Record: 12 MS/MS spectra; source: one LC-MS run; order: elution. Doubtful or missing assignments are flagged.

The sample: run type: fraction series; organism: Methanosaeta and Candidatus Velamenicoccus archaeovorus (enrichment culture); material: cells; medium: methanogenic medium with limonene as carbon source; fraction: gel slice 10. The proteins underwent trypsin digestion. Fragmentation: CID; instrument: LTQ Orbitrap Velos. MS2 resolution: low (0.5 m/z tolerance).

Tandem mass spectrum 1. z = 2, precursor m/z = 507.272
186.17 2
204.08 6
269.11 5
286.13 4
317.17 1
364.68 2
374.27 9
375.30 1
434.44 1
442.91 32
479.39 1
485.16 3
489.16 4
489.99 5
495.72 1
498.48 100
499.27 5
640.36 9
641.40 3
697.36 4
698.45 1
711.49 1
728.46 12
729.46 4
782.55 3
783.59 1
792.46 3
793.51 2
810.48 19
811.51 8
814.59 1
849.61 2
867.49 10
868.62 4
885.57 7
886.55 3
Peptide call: ERPQEGIGK, probability 0.99
Calculated monoisotopic mass: 1012.5302 Da | Precursor neutral mass: 1012.529 Da | Order not shown by the fragments: P3-E5
Annotated peaks:
- parent-H2O++, 498.48
- y8++, 442.91
- b7, 810.48
- y7, 728.46
- b8, 867.49
- b5, 640.36
- y4, 374.27
- b7 isotope, 811.51
- y2, 204.08
- b2-NH3, 269.11
- b2, 286.13
- b6, 697.36
- y7 isotope, 729.46
- b8 isotope, 868.62
- a7, 782.55
- b7-H2O, 792.46
- b5 isotope, 641.40
- y2-H2O, 186.17
- y7++, 364.68
- b6 isotope, 698.45
- y4 isotope, 375.30

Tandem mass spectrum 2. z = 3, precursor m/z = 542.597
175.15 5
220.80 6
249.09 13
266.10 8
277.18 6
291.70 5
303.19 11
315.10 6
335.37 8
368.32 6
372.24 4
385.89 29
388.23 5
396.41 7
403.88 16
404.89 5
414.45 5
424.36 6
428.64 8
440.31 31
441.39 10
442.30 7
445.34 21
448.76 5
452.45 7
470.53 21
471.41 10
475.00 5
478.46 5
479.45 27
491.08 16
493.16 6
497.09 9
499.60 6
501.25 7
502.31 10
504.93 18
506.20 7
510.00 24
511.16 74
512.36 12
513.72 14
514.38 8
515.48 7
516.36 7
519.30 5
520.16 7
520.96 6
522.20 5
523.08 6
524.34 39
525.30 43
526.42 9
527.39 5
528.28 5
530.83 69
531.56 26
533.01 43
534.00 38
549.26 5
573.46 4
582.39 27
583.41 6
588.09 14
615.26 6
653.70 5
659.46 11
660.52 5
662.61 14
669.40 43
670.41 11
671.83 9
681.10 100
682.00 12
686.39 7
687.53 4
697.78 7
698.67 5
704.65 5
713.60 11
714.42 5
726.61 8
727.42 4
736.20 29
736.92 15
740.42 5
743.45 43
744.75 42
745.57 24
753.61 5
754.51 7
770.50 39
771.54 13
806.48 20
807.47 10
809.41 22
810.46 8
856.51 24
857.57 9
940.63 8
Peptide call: HQGEYAGITSAAHAGR, probability 0.99
Calculated monoisotopic mass: 1624.7706 Da | Precursor neutral mass: 1624.769 Da | Order not shown by the fragments: G3-E4, A14-G15
Annotated peaks:
- y14++, 681.10
- y5, 511.16
- b7, 743.45
- y7, 669.40
- y15++, 744.75
- y8, 770.50
- y4, 440.31
- y8++, 385.89
- y6, 582.39
- b9++, 479.45
- b8, 856.51
- y12++, 588.09
- b13++, 662.61
- y8 isotope, 771.54
- y5 isotope, 512.36
- y3, 303.19
- y7 isotope, 670.41
- y4 isotope, 441.39
- b8 isotope, 857.57
- y7++, 335.37
- b2, 266.10
- y10, 940.63
- b6, 686.39
- y6 isotope, 583.41
- b5, 615.26
- y1, 175.15

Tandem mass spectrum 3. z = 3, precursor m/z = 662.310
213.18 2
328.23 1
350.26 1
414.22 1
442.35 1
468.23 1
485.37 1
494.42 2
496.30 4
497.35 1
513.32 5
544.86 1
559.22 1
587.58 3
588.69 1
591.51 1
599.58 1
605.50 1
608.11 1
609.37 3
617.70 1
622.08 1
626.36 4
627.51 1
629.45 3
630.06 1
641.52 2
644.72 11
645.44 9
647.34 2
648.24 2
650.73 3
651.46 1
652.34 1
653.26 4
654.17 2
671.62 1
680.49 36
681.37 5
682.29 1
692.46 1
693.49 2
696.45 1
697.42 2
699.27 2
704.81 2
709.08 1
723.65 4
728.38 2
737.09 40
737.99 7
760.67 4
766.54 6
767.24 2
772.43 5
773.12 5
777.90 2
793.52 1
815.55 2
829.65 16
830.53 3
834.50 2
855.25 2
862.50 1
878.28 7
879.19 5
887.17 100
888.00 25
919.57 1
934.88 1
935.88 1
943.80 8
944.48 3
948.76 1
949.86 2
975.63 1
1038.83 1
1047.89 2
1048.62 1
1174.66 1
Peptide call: VLDNAIAN(+0.98)GEYKGM(+15.99)ESEK, probability 0.55; anything else, probability 0.45
Precursor neutral mass: 1983.908 Da
Annotated peaks:
- y16++, 887.17
- y13++, 737.09
- y12++, 680.49
- y15++, 829.65
- y11++, 644.72
- b12++, 645.44
- y17++, 943.80
- b5, 513.32
- y14++, 772.43
- b6, 626.36
- b5-NH3, 496.30
- y10++, 587.58
- b6-NH3, 609.37
- y17+++, 629.45
- b2, 213.18
- y8++, 494.42
- b6 isotope, 627.51
- b5-NH3 isotope, 497.35

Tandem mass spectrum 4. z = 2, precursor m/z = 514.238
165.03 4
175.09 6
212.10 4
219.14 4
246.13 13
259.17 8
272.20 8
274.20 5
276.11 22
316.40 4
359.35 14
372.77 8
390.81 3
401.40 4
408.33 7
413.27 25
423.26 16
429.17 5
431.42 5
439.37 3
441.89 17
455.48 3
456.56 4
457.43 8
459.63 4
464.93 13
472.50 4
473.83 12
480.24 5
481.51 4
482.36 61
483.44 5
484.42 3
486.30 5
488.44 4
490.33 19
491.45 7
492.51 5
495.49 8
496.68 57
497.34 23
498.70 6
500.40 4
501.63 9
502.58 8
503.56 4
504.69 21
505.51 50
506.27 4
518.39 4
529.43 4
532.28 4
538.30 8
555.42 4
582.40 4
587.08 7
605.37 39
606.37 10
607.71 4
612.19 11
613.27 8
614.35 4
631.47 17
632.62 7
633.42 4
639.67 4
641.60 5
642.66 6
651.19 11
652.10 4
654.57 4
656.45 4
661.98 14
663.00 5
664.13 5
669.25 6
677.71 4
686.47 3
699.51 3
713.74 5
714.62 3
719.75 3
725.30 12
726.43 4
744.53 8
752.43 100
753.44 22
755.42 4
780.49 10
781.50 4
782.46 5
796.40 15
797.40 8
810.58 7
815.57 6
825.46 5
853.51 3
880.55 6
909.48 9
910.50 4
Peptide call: M(+15.99)QFDMLAR, probability 0.99
Calculated monoisotopic mass: 1026.4627 Da | Precursor neutral mass: 1026.461 Da | Order not shown by the fragments: none
Annotated peaks:
- y6, 752.43
- parent-H2O++, 505.51
- y5, 605.37
- y6 isotope, 753.44
- b2, 276.11
- y4, 490.33
- b3, 423.26
- y3, 359.35
- y2, 246.13
- b5-H2O, 651.19
- y5 isotope, 606.37
- b2-NH3, 259.17
- b4, 538.30
- y4 isotope, 491.45
- y1, 175.09
- b5, 669.25
- y7, 880.55
- b6, 782.46
- b5-H2O isotope, 652.10

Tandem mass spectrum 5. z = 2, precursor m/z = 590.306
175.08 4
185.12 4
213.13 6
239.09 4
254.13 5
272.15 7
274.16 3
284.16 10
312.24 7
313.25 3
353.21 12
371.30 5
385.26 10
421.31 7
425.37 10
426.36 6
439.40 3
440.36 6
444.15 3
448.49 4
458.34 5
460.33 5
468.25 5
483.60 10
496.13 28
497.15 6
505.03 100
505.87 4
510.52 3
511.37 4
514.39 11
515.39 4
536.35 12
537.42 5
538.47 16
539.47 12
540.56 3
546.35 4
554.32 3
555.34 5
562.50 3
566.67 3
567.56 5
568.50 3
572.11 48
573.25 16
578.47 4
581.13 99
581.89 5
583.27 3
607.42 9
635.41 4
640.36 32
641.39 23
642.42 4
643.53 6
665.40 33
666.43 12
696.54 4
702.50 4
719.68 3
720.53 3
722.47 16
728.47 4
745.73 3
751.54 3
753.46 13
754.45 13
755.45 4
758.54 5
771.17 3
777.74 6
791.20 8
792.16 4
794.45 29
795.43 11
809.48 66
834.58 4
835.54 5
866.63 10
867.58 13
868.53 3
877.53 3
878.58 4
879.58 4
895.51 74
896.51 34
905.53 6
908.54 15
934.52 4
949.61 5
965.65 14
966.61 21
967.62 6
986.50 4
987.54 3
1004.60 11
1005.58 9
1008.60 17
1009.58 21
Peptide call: GIITEEDFVR picked at isotope +1, probability 0.99
Calculated monoisotopic mass: 1177.5979 Da | Precursor neutral mass: 1178.597 Da (M+1 peak) | Order not shown by the fragments: G1-I2
Annotated peaks:
- y8++, 505.03
- parent-H2O++, 581.13
- y7, 895.51
- y7 isotope, 896.51
- y5, 665.40
- y6, 794.45
- y8, 1008.60
- y4, 536.35
- y5 isotope, 666.43
- y6 isotope, 795.43
- b9, 1004.60
- b5, 514.39
- b3, 284.16
- b4, 385.26
- y3, 421.31
- b8, 905.53
- b6, 643.53
- y4 isotope, 537.42
- b7, 758.54
- b5 isotope, 515.39
- b9-H2O, 986.50
- b9-H2O isotope, 987.54
- y2, 274.16

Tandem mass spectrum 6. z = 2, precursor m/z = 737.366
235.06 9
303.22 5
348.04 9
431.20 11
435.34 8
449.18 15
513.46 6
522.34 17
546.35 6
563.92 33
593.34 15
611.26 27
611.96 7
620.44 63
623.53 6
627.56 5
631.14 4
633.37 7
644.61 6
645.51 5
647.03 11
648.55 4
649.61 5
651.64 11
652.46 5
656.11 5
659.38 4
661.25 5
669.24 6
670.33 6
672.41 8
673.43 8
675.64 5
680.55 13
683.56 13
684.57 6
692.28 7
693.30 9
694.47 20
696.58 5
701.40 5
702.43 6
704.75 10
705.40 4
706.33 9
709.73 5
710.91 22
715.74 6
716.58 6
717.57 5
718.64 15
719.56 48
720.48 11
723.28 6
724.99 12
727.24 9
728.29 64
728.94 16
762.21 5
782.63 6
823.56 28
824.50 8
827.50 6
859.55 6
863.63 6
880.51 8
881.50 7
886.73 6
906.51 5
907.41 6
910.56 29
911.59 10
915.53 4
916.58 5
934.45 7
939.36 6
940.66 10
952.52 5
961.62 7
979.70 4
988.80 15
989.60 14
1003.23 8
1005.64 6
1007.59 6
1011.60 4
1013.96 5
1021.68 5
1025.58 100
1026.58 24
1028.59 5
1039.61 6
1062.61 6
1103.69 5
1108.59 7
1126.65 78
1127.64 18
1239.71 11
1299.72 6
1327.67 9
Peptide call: YALTN(+0.98)SETASFLR, probability 0.99
Calculated monoisotopic mass: 1472.7147 Da | Precursor neutral mass: 1472.717 Da | Order not shown by the fragments: Y1-A2, F11-L12
Annotated peaks:
- y9, 1025.58
- y10, 1126.65
- parent-H2O++, 728.29
- y11++, 620.44
- y10++, 563.92
- y8, 910.56
- y7, 823.56
- y9 isotope, 1026.58
- y6, 694.47
- y10 isotope, 1127.64
- y4, 522.34
- b4, 449.18
- y5, 593.34
- y12-H2O++, 647.03
- y11, 1239.71
- y8 isotope, 911.59
- b2, 235.06
- y6++, 348.04
- y7 isotope, 824.50
- y3, 435.34
- b9-H2O, 934.45
- y10-H2O, 1108.59
- b6-H2O, 633.37
- b8, 881.50
- y9-H2O, 1007.59
- b10, 1039.61
- b5-H2O, 546.35
- b12, 1299.72
- b9, 952.52

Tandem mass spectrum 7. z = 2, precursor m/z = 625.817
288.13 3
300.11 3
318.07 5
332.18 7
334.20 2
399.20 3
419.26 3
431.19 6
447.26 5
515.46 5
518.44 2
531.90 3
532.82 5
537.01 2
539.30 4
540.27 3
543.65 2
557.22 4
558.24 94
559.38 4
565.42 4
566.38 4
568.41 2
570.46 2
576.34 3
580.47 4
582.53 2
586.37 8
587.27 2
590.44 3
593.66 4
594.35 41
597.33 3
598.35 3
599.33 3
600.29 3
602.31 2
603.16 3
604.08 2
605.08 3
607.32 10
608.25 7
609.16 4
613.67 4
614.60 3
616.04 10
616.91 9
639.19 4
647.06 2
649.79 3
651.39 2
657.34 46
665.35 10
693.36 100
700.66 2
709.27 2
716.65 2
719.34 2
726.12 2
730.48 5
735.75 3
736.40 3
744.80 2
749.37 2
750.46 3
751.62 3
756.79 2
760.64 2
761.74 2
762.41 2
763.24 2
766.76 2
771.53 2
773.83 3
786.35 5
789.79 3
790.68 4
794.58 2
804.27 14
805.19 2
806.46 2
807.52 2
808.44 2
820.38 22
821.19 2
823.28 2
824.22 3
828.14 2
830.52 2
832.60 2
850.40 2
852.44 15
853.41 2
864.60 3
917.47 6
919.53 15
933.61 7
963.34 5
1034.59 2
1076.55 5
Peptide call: VAYIFVPEPTD, probability 0.99
Calculated monoisotopic mass: 1249.6231 Da | Precursor neutral mass: 1249.619 Da | Order not shown by the fragments: V1-Y3, P7-E8, P9-D11
Annotated peaks:
- b6, 693.36
- y5, 558.24
- y6, 657.34
- b5, 594.35
- b8, 919.53
- y7, 804.27
- a6, 665.35
- y3, 332.18
- y8, 917.47
- b4, 447.26
- y7-H2O, 786.35
- y5 isotope, 559.38
- b5-H2O, 576.34
- a4, 419.26
- b3, 334.20
- y7 isotope, 805.19

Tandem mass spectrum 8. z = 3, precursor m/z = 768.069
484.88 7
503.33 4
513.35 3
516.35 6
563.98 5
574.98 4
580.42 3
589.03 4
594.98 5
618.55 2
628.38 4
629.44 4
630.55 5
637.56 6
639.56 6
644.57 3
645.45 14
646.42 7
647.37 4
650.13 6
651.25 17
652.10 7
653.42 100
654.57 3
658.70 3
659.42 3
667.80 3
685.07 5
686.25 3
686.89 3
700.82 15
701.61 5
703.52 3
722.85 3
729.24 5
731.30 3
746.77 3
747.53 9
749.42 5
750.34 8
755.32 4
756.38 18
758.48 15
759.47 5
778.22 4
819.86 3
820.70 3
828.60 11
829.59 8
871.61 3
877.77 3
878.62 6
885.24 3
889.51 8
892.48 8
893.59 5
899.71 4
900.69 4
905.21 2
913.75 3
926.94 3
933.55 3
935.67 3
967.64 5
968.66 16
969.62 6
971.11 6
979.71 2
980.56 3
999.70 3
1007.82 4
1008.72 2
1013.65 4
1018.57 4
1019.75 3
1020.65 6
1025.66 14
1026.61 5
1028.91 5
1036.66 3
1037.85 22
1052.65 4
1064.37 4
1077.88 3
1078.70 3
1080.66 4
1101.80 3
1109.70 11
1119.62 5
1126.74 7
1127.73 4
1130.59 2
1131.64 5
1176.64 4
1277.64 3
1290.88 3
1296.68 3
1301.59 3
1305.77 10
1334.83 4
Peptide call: VEN(+0.98)GKVVDGNYTGPILEEVIR, probability 0.80; VENGKVVDGN(+0.98)YTGPILEEVIR, probability 0.15
Same sequence; the site is what is uncertain.
Precursor neutral mass: 2301.185 Da
Annotated peaks under the best match:
- y18+++, 653.42
- y19++, 1037.85
- y8, 968.66
- y6, 758.48
- y9, 1025.66
- y5, 645.45
- y10-NH3, 1109.70
- y5 isotope, 646.42
- y10, 1126.74
- y8 isotope, 969.62
- y4, 516.35
- y9 isotope, 1026.61
- y6 isotope, 759.47
- y10 isotope, 1127.73
- b11, 1176.64
- b10, 1013.65
- b12, 1277.64
- y7, 871.61

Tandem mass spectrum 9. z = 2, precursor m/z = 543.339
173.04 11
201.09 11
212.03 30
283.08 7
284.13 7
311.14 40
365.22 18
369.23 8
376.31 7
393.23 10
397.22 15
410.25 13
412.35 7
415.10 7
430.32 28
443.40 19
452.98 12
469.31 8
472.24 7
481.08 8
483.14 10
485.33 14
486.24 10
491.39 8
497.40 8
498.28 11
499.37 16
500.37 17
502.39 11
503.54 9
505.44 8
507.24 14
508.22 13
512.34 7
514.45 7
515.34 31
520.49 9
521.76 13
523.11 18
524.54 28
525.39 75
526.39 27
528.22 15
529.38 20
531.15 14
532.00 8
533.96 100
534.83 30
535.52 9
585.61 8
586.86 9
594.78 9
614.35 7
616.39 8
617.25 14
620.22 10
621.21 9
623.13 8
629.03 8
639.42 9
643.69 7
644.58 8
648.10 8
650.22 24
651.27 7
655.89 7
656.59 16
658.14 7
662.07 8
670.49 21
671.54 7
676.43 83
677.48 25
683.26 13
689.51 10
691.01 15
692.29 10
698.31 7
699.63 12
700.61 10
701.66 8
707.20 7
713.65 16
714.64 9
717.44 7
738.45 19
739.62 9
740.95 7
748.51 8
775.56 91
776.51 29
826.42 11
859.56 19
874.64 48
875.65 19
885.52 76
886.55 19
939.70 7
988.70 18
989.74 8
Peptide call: PNVVFVGLLK, probability 0.99
Calculated monoisotopic mass: 1084.6645 Da | Precursor neutral mass: 1084.663 Da | Order not shown by the fragments: G7-L8
Annotated peaks:
- parent-H2O++, 533.96
- y7, 775.56
- y6, 676.43
- y8, 874.64
- b3, 311.14
- b2, 212.03
- y7 isotope, 776.51
- y4, 430.32
- y6 isotope, 677.48
- y5, 529.38
- y8 isotope, 875.65
- y9, 988.70
- b4, 410.25
- b8, 826.42
- b4-NH3, 393.23
- y9 isotope, 989.74
- y5-NH3, 512.34
- y4-H2O, 412.35
- a3, 283.08
- b9, 939.70

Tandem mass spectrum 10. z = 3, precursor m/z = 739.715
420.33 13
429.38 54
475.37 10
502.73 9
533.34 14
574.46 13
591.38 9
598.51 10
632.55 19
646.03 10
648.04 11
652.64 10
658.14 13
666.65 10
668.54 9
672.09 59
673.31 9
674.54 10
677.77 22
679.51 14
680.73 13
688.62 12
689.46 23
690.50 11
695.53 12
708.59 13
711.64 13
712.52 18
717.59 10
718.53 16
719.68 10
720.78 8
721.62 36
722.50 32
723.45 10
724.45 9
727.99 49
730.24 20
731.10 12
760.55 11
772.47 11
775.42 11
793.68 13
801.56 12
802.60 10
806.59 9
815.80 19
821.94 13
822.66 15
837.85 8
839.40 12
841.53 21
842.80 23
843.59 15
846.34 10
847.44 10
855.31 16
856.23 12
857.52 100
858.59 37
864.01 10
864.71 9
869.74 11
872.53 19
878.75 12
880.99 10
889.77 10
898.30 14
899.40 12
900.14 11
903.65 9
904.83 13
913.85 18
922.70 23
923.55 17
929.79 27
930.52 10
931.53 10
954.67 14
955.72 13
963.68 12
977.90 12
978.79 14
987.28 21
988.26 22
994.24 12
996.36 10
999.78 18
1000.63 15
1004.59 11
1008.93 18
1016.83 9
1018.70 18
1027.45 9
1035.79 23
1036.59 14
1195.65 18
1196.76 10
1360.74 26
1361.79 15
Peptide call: LLEGGELEIN(+0.98)GSFPAGVIGDTK, probability 0.95
Calculated monoisotopic mass: 2216.1212 Da | Precursor neutral mass: 2216.123 Da | Order not shown by the fragments: L1-L7, N10-S12, G19-K22
Annotated peaks:
- y9, 857.52
- b13-H2O++, 672.09
- y9++, 429.38
- y9 isotope, 858.59
- b13, 1360.74
- y7, 689.46
- b8, 841.53
- y13++ or y6, 632.55
- b7, 712.52
- b13 isotope, 1361.79
- b9, 954.67
- y5, 533.34
- b16++, 793.68
- y4, 420.33
- y10, 1004.59
- y8, 760.55
- y7 isotope, 690.50

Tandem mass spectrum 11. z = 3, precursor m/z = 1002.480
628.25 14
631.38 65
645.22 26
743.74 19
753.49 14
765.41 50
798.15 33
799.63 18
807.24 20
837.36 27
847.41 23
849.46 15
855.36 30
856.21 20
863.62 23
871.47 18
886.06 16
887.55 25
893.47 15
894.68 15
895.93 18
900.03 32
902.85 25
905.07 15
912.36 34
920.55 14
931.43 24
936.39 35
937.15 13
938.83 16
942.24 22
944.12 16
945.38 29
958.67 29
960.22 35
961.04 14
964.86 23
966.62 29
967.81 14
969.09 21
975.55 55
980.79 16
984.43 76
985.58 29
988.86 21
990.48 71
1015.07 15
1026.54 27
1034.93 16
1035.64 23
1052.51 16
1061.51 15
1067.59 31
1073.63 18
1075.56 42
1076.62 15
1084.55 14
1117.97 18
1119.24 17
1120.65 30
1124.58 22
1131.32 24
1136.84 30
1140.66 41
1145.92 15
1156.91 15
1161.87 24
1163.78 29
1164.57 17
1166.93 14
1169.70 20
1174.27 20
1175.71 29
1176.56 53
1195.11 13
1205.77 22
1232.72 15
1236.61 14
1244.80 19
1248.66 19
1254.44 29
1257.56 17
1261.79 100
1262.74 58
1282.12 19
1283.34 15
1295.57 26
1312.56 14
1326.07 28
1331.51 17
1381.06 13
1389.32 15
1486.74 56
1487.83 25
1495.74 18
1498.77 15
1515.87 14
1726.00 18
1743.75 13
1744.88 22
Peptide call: IDSTGYAEVMDLSLTM(+15.99)PGVNEPSSAYLK picked at isotope +1, probability 0.85; anything else, probability 0.15
Calculated monoisotopic mass: 3003.4093 Da | Precursor neutral mass: 3004.418 Da (M+1 peak) | Order not shown by the fragments: I1-E8, S13-L14, T15-M16, P17-E21, P22-K28
Annotated peaks:
- y12, 1261.79
- y12++, 631.38
- y12 isotope, 1262.74
- y7, 765.41
- b9, 936.39
- y17++, 912.36
- b10, 1067.59
- b21++, 1120.65
- b8, 837.36
- b12, 1295.57
- b14, 1495.74
- y20++, 1084.55
- b16, 1743.75

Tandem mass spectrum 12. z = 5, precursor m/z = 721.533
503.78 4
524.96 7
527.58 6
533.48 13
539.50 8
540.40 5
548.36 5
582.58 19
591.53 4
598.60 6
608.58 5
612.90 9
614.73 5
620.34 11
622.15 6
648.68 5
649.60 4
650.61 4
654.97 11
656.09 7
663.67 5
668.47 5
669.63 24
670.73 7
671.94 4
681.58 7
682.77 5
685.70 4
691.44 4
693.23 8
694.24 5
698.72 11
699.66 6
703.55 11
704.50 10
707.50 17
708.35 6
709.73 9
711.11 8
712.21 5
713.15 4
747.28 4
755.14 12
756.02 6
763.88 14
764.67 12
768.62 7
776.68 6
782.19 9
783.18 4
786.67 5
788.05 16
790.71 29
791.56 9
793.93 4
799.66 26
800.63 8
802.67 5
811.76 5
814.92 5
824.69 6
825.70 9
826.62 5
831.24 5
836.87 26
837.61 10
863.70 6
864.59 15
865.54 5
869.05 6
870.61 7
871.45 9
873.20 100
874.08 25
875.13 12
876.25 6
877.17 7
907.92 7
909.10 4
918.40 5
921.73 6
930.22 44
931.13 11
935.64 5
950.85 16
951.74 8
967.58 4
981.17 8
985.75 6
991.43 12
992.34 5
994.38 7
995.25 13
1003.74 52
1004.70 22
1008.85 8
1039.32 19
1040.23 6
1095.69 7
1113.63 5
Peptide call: YYHVNADMTFGNLAFNPDDYHAAVDEVIAAMK picked at isotope +1, probability 0.95
Calculated monoisotopic mass: 3601.6282 Da | Precursor neutral mass: 3602.629 Da (M+1 peak) | Order not shown by the fragments: Y1-M8, T9-N12, F15-N16, P17-V27, I28-K32
Annotated peaks:
- y16++, 873.20
- y18++, 1003.74
- y17++ or b16++, 930.22
- b14++, 799.66
- y19++, 1039.32
- b12++, 707.50
- b13++, 763.88
- y5, 533.48
- y19+++, 693.23
- b8, 994.38